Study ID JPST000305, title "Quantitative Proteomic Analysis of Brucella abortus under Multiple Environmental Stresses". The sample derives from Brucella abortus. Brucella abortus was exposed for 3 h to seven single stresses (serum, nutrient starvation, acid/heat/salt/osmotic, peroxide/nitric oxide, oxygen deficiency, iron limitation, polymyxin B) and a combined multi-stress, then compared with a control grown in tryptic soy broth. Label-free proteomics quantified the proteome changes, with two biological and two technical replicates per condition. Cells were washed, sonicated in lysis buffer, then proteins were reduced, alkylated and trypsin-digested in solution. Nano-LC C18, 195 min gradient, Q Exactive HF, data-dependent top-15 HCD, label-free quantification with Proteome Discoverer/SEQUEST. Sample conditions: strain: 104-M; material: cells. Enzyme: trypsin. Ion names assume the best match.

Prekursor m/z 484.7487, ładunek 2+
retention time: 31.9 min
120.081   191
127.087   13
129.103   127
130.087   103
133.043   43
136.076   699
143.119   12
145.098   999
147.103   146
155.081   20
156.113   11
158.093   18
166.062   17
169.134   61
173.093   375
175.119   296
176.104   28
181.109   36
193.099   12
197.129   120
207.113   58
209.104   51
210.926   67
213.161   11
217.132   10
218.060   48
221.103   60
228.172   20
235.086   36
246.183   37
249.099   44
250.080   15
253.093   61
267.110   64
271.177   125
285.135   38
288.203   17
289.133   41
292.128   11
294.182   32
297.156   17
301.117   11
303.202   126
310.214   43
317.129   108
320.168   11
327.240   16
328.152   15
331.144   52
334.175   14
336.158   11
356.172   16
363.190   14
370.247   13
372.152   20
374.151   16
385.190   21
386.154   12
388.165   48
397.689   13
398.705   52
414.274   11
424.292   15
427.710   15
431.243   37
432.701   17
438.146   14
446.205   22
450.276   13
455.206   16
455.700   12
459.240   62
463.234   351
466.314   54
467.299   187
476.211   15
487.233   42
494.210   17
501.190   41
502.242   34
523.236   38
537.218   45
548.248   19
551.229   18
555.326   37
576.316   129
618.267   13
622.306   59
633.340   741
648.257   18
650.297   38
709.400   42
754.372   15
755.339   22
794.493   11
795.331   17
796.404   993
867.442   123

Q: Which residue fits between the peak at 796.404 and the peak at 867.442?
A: Gap 71.038: alanine (A), residue mass 71.037.

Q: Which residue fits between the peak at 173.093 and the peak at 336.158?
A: That is a gap of 163.065, so it matches tyrosine (Y) (residue mass 163.063).

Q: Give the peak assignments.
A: [(246.183, "y(2)"), (303.202, "y(3)"), (463.234, "y(4)"), (576.316, "y(5)"), (633.340, "y(6)"), (796.404, "y(7)"), (398.705, "y(7)(2+)"), (867.442, "y(8)"), (173.093, "b(2)"), (336.158, "b(3)"), (129.103, "y(1)-H2O"), (130.087, "y(1)-NH3"), (228.172, "y(2)-H2O"), (446.205, "y(4)-NH3"), (155.081, "b(2)-H2O"), (145.098, "a(2)"), (218.060, "internal C(cam)G"), (292.128, "internal AYG"), (317.129, "internal C(cam)GV"), (331.144, "internal GIC(cam)"), (334.175, "internal YGI"), (388.165, "internal GIC(cam)G"), (494.210, "internal YGIC(cam)"), (133.043, "immonium C(cam)"), (136.076, "immonium Y")]

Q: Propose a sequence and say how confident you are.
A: TAYGIC(cam)GVK (0.99)

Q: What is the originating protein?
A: Small ribosomal subunit protein uS3 (rpsC, Q57CR4), residues 191 to 199.